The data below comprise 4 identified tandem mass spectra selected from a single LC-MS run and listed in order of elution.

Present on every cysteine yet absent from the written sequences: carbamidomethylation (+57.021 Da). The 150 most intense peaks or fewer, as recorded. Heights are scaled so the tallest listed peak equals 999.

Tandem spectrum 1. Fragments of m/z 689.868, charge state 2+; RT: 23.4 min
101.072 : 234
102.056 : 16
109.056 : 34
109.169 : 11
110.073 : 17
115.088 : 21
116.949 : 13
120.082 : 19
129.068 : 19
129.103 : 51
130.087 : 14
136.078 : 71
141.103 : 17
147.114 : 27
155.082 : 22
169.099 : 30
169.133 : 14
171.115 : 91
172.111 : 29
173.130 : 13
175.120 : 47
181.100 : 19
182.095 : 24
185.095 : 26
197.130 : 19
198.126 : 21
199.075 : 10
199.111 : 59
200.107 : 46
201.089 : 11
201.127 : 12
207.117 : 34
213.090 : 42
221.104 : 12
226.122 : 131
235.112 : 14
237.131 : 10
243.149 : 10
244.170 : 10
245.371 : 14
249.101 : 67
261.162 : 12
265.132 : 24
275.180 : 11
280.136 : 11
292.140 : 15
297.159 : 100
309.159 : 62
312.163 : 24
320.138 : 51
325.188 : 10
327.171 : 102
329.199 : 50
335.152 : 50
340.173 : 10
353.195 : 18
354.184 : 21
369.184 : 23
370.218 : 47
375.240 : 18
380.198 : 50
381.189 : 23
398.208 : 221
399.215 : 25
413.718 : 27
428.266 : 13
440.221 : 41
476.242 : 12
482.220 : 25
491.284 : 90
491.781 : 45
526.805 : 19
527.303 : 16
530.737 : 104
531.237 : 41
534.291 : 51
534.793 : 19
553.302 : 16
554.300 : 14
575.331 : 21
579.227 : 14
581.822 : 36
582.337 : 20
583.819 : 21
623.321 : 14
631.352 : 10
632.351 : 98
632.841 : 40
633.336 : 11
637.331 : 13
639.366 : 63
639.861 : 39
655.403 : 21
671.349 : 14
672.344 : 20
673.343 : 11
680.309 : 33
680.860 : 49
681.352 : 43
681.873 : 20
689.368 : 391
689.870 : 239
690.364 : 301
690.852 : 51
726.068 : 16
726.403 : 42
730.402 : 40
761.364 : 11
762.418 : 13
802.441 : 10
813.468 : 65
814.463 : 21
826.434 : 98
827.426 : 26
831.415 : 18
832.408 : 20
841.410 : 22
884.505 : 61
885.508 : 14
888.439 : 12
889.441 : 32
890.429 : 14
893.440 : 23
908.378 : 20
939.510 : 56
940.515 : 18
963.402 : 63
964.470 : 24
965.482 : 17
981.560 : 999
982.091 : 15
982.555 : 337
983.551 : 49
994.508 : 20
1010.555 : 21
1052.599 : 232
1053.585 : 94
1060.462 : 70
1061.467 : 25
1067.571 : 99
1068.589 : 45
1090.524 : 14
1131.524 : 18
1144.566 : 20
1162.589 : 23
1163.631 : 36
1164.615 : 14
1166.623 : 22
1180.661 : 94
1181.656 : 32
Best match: DPVGAIHNAESLR (confidence 0.90)
Monoisotopic mass: 1377.7001 Da; Bond coverage: 9 of 12; Taxon: Homo sapiens
Annotated peaks:
| m/z | ion |
|---|---|
| 689.87 | parent^2 |
| 1067.57 | y10 |
| 632.35 | y12^2 |
| 826.43 | y7 |
| 939.51 | y8 |
| 534.29 | y10^2 |
| 680.86 | parent-H2O^2 |
| 175.12 | y1 |
| 681.35 | parent-NH3^2 |
| 213.09 | b2 |
| 440.22 | b5 |
| 413.72 | y7^2 |
| 185.10 | a2 |
| 312.16 | b3 |
| 369.18 | b4 |
| 1166.62 | y11 |
| 583.82 | y11^2 |
| 1010.56 | y9 |
| 575.33 | y5 |
| 672.34 | b7-H2O |
| 534.79 | y10^2 13C |
| 940.52 | y8 13C |
| 375.24 | y3 |
| 110.07 | imm. H |
| 553.30 | b6 |
| 102.06 | imm. E |
| 671.35 | y6-H2O |
| 673.34 | b7-H2O 13C |

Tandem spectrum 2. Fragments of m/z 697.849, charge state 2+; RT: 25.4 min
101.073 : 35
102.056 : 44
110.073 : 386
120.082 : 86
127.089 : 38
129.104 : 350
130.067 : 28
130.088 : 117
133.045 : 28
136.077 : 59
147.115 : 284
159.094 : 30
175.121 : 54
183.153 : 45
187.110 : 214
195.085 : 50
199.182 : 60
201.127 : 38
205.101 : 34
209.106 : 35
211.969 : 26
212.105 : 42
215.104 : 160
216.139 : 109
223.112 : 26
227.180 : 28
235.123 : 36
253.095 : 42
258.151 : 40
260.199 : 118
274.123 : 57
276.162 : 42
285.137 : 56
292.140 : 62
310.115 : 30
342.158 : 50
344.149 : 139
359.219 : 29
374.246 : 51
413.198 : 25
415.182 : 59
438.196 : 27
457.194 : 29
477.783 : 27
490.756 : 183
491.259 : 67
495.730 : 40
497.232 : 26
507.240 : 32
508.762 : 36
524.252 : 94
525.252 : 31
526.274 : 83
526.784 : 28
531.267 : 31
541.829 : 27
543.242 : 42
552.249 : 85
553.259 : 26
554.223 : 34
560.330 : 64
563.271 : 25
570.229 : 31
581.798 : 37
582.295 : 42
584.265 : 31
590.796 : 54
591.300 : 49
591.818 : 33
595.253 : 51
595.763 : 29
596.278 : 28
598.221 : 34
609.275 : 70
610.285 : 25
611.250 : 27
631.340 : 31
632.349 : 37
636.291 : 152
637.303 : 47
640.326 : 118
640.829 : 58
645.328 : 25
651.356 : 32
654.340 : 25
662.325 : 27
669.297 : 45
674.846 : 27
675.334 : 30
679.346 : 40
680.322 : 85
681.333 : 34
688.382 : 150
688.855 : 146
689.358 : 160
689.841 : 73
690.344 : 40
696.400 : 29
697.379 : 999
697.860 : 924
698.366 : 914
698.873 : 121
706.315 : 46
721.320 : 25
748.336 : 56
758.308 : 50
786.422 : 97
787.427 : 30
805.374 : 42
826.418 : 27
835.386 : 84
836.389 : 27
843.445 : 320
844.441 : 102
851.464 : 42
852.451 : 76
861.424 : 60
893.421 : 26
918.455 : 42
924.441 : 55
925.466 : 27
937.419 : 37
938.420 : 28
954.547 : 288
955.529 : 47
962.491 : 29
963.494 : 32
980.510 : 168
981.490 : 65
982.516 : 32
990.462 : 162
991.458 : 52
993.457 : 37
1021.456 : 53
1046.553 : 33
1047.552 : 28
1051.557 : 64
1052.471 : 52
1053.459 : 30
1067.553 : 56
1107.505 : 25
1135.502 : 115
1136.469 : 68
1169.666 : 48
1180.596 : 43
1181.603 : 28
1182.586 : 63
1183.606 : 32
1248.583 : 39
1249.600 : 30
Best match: DVEAHGPEWNLK (confidence 0.99)
Monoisotopic mass: 1393.6626 Da; Bond coverage: 11 of 11; Taxon: Homo sapiens
Annotated peaks:
| m/z | ion |
|---|---|
| 110.07 | imm. H |
| 129.10 | y1-H2O |
| 843.45 | y7 |
| 147.12 | y1 |
| 187.11 | a2 |
| 490.76 | y8^2 |
| 980.51 | y8 |
| 689.36 | y5 |
| 215.10 | b2 |
| 344.15 | b3 |
| 640.33 | y11^2 |
| 260.20 | y2 |
| 130.09 | y1-NH3 |
| 1135.50 | b10 |
| 786.42 | y6 |
| 524.25 | a5 |
| 552.25 | b5 |
| 526.27 | y9^2 |
| 609.28 | b6 |
| 491.26 | y8^2 13C |
| 560.33 | y4 |
| 1051.56 | y9 |
| 415.18 | b4 |
| 640.83 | y11^2 13C |
| 590.80 | y10^2 |
| 1021.46 | b9 |
| 374.25 | y3 |
| 591.30 | y10^2 13C |
| 706.32 | b7 |
| 102.06 | imm. E |
| 1180.60 | y10 |
| 582.30 | y10-NH3^2 |
| 1248.58 | b11 |
| 581.80 | y10-H2O^2 |
| 993.46 | a9 |
| 209.11 | internal-AH |
| 963.49 | y8-NH3 |
| 525.25 | a5 13C |
| 631.34 | y11-H2O^2 |
| 787.43 | y6 13C |
| 159.09 | imm. W |
| 962.49 | y8-H2O |
| 1181.60 | y10 13C |
| 826.42 | y7-NH3 |
| 1107.51 | a10 |

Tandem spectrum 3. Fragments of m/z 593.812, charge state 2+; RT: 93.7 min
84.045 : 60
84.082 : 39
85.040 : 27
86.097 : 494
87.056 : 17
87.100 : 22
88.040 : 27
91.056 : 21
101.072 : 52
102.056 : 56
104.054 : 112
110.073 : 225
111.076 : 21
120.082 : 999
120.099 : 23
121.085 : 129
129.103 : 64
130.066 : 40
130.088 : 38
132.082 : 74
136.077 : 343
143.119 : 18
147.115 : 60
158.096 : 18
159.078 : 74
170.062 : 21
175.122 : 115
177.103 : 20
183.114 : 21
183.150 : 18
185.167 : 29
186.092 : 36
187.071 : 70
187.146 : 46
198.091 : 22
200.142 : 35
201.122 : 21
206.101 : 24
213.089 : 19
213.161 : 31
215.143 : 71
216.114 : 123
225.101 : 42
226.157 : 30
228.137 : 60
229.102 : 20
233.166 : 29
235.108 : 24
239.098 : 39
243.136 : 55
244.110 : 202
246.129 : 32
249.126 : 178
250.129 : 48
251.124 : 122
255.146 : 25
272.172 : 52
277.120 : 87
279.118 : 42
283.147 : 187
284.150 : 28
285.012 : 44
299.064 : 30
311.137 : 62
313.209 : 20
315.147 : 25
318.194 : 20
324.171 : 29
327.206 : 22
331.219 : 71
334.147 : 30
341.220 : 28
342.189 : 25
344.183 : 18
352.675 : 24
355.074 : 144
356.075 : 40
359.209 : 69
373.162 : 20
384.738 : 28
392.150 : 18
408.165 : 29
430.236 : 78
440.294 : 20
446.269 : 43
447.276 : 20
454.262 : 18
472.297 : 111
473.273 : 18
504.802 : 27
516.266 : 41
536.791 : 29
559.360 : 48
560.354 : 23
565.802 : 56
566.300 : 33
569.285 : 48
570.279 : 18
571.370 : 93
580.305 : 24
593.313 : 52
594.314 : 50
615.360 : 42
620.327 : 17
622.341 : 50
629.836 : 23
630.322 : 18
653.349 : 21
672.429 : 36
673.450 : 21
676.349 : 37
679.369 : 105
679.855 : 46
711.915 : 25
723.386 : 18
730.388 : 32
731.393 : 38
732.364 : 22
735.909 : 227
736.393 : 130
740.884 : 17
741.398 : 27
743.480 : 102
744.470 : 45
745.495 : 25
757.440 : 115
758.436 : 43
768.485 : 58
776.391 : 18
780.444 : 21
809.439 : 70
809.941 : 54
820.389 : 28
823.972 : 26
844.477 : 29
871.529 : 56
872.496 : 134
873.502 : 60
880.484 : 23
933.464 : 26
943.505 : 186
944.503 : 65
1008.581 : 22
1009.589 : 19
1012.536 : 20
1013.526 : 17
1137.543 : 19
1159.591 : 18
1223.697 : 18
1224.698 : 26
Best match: GWADWVLSPR (confidence 0.90)
Monoisotopic mass: 1185.5931 Da; Bond coverage: 8 of 9; Taxon: Homo sapiens
Annotated peaks:
| m/z | ion |
|---|---|
| 86.10 | imm. L/I |
| 244.11 | b2 |
| 943.51 | y8 |
| 216.11 | a2 |
| 757.44 | y6 |
| 175.12 | y1 |
| 472.30 | y4 |
| 571.37 | y5 |
| 359.21 | y3 |
| 944.50 | y8 13C |
| 272.17 | y2 |
| 758.44 | y6 13C |
| 88.04 | imm. D |
| 315.15 | b3 |
| 255.15 | y2-NH3 |
| 87.10 | imm. L/I 13C |
| 158.10 | y1-NH3 |

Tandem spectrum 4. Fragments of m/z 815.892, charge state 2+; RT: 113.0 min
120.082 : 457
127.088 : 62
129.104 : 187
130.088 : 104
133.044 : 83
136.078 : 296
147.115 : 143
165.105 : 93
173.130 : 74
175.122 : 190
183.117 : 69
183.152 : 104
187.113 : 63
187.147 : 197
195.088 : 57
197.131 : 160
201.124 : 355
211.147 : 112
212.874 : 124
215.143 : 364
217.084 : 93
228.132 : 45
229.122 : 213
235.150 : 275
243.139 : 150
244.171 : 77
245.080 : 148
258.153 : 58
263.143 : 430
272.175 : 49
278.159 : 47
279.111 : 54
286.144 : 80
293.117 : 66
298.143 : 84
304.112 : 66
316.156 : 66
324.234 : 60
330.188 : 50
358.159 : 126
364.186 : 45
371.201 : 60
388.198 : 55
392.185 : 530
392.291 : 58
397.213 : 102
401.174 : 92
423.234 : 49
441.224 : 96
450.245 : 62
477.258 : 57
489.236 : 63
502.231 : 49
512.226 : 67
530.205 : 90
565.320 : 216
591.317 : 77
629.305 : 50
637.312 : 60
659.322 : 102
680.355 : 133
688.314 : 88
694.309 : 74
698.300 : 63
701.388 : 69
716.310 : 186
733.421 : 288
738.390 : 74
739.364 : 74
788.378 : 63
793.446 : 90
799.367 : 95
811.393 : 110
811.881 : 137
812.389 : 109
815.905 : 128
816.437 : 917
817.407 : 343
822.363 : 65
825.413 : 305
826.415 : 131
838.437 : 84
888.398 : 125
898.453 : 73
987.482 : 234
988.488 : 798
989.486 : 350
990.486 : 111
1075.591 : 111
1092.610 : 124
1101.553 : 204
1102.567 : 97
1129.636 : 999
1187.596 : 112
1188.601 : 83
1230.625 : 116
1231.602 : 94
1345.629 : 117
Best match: DGLDEIYSFSESLR (confidence 0.98)
Monoisotopic mass: 1629.7522 Da; Bond coverage: 8 of 13; Taxon: Homo sapiens
Annotated peaks:
| m/z | ion |
|---|---|
| 988.49 | y8 |
| 120.08 | imm. F |
| 989.49 | y8 13C |
| 825.41 | y7 |
| 136.08 | imm. Y |
| 1101.55 | y9 |
| 175.12 | y1 |
| 826.42 | y7 13C |
| 1345.63 | y11 |
| 1230.63 | y10 |
| 990.49 | y8 13C2 |
| 401.17 | b4 |
| 530.21 | b5 |
| 286.14 | b3 |
| 591.32 | y5 |
| 738.39 | y6 |
| 258.15 | a3 |

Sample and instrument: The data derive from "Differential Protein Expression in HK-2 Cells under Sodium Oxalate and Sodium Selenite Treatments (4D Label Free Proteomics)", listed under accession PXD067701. Taxon: Homo sapiens. Sample conditions: strain: HK-2; material: cells. The proteins were cleaved with trypsin. Instrument and fragmentation method: Q Exactive, HCD.